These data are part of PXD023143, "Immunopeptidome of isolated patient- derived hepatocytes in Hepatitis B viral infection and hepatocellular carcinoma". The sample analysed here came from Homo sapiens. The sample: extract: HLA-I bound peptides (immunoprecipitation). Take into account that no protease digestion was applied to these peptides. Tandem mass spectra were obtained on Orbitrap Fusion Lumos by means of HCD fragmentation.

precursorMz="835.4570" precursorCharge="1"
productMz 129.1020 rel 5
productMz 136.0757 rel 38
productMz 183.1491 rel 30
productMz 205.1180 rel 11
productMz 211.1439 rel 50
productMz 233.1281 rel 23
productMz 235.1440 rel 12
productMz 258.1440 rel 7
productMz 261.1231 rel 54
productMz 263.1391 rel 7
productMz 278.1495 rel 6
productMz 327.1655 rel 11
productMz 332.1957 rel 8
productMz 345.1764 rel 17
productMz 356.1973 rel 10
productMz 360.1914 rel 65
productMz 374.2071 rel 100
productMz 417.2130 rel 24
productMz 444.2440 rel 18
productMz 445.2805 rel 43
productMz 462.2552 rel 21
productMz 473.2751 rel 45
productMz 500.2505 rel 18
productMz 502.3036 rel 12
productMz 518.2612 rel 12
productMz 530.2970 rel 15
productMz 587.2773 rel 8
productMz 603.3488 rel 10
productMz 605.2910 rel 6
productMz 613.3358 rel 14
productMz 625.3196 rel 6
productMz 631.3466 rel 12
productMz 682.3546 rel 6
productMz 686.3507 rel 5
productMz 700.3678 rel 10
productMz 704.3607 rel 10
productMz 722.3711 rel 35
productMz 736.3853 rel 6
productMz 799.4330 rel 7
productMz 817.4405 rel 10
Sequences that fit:
#1 LPYVGTSV: confident, 99%
Modifications: none
Monoisotopic mass: 834.4487 Da
Precursor mass error: +1.2 ppm
Protein match: F-box/LRR-repeat protein 5 (FBXL5, Q9UKA1)
Protein's organism: Homo sapiens
Neutral mass: 834.450 Da
Order not shown by the fragments: S7-V8
Ion assignments: 136.0757 [immonium Y], 183.1491 [a2], 205.1180 [y2], 211.1439 [b2], 233.1281 [internal PY-CO], 235.1440 [internal YV-CO], 258.1440 [internal VGT], 261.1231 [internal PY], 263.1391 [internal YV], 345.1764 [y4-H2O], 360.1914 [internal PYV], 374.2071 [b3], 417.2130 [internal PYVG], 444.2440 [y5-H2O], 445.2805 [a4], 462.2552 [y5], 473.2751 [b4], 502.3036 [a5], 518.2612 [internal PYVGT], 530.2970 [b5], 603.3488 [a6], 605.2910 [internal PYVGTS], 613.3358 [b6-H2O], 625.3196 [y6], 631.3466 [b6], 700.3678 [b7-H2O], 704.3607 [y7-H2O], 722.3711 [y7], 817.4405 [p-H2O]